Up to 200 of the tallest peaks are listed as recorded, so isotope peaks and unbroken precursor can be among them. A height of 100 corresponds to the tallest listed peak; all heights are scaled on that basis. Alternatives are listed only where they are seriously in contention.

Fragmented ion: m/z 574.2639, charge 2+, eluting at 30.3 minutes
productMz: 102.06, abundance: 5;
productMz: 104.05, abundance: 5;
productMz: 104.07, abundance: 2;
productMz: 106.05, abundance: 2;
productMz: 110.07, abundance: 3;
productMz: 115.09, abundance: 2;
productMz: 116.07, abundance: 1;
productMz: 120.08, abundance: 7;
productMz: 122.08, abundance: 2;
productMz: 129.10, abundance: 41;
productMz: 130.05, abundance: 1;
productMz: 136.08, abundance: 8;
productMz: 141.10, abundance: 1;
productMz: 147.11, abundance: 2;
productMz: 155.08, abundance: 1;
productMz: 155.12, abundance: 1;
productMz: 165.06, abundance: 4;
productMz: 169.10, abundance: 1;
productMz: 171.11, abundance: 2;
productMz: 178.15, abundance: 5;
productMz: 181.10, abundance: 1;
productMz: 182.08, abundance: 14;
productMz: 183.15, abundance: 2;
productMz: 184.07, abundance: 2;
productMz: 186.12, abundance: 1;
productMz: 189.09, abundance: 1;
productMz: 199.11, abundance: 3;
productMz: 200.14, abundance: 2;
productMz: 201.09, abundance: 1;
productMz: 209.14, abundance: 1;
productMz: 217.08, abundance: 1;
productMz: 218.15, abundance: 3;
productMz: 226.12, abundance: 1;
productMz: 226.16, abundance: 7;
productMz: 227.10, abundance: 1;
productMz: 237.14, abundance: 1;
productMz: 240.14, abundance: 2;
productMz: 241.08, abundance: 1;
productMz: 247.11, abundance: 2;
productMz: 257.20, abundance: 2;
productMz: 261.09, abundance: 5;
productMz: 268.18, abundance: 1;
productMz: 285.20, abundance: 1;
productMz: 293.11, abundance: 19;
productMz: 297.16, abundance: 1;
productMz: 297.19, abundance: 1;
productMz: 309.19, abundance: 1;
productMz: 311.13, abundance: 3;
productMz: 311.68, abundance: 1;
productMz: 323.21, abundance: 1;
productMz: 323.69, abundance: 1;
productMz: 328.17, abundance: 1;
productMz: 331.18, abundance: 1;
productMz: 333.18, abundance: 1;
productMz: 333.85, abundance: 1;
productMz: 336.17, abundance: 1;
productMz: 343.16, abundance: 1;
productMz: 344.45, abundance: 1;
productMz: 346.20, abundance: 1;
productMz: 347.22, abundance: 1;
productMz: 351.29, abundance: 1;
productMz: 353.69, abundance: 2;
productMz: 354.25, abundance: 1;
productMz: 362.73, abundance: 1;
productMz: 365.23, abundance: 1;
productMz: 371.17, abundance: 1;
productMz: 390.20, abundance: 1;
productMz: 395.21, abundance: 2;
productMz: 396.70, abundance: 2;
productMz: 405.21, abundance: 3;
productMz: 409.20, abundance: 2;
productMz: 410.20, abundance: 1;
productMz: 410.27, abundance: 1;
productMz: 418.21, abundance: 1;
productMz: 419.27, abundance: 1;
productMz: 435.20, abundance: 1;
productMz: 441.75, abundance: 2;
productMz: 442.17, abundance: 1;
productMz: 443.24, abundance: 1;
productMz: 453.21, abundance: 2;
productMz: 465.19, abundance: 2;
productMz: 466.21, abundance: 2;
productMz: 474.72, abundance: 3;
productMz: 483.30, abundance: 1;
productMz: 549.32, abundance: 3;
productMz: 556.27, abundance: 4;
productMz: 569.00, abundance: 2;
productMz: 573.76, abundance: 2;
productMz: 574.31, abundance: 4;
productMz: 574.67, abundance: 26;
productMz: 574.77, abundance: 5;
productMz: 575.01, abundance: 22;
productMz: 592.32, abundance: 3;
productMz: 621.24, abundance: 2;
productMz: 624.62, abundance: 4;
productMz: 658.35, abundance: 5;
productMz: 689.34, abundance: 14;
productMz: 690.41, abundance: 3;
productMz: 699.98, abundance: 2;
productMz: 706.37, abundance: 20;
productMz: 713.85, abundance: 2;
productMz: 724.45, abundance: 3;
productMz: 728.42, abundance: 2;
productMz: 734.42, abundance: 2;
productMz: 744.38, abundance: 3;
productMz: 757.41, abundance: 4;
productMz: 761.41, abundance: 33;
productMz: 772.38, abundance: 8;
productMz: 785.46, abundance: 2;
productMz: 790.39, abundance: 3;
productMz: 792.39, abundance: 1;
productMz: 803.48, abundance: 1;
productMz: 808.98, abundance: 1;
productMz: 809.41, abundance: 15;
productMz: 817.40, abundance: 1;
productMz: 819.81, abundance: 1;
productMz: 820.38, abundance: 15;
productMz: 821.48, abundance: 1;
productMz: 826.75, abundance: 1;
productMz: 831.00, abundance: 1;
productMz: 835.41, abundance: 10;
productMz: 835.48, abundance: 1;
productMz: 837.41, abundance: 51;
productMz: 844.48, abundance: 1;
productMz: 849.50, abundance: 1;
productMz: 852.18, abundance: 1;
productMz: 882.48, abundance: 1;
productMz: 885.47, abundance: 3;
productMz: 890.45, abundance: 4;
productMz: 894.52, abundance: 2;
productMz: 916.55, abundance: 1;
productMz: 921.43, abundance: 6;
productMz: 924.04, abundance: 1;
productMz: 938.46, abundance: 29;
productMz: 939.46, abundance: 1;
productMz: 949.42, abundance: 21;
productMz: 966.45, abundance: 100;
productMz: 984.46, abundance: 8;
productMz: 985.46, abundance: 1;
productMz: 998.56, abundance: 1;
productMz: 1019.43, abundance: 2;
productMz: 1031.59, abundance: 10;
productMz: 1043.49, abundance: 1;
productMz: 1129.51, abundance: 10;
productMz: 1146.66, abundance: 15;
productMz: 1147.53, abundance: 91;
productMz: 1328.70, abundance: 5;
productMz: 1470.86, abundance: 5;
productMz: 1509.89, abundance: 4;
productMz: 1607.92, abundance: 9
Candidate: KRYSGNMEY
Match probability: 0.99
Modified residues: none
Formula: C49H74N14O16S
Calculated mass: 1146.5128 Da
Share of listed intensity explained: 51%
Bonds covered: 6 of 8
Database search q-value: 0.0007
From protein: Serine/threonine-protein kinase LATS1 (LATS1, O95835)
Protein positions: 275-283
Precursor neutral mass: 1146.513 Da
Order not shown by the fragments: Y3-G5
Fragment assignments:
966.45	b8
1147.53	p
837.41	b7
938.46	a8
949.42	b8-NH3
706.37	b6
293.11	y2-H2O
809.41	a7
820.38	b7-NH3
689.34	b6-NH3
182.08	y1
136.08	Y immonium
102.06	E immonium
104.05	M immonium
311.13	y2
592.32	b5
474.72	b8-H2O++
353.69	b6++
1019.43	y8
285.20	b2
268.18	b2-NH3
442.17	y3
939.46	a8 13C

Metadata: Origin (species): Homo sapiens. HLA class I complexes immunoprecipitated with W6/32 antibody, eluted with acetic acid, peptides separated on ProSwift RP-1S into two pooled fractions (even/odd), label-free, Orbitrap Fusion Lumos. The sample: strain: HCT116; material: colon cancer cells. Digestion: none; peptides measured without protease treatment. The measurements were made on Orbitrap Fusion Lumos.